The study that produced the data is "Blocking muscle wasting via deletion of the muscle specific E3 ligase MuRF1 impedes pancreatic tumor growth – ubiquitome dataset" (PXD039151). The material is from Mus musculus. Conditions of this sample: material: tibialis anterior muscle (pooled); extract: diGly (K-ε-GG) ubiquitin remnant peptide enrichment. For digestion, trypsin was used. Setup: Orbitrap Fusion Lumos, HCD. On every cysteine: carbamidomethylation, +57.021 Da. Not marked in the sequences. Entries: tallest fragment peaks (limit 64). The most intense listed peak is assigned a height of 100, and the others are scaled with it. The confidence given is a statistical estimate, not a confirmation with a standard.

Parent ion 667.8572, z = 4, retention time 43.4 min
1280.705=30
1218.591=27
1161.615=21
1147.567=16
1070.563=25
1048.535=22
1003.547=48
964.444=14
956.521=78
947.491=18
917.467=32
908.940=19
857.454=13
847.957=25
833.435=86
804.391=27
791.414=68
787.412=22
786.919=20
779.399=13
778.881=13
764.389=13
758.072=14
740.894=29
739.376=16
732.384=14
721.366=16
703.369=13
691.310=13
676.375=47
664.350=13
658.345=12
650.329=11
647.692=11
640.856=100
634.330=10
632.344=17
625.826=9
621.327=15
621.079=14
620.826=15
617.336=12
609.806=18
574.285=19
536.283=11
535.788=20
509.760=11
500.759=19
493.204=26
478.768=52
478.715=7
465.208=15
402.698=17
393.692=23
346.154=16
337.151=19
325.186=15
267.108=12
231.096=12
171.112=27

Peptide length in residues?
Length: 23 residues.

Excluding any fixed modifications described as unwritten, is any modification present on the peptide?
Yes, the peptide bears a diglycine remnant of ubiquitin on K18.

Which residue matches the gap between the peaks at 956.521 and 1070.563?
Difference 114.042, in line with asparagine (N) (residue mass 114.043).

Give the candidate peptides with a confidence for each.
VAPEEHPTLLTEAPLNPK[GG]ANREK
How sure: probable
Runners-up: VAPEEHPTLLTEAPLNPKANREK[GG] (outside chance)
The peaks do not settle the modification site.

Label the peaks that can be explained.
640.856 is y10^2; 833.435 is y21^3; 956.521 is y7; 791.414 is y13^2; 478.768 is y7^2; 1003.547 is y17^2; 676.375 is y11^2; 1280.705 is y10; 740.894 is y12^2; 171.112 is b2; 493.204 is int. PEEH; 847.957 is y14^2; 1070.563 is y8; 535.788 is y8^2; 632.344 is y10-NH3^2; 325.186 is int. PLN; 465.208 is int. EHPT; 758.072 is y19^3; 732.384 is y12-NH3^2; 617.336 is y5; 231.096 is int. TE; 267.108 is int. EH; 650.329 is b12-H2O^2

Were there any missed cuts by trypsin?
1 altogether: after R21.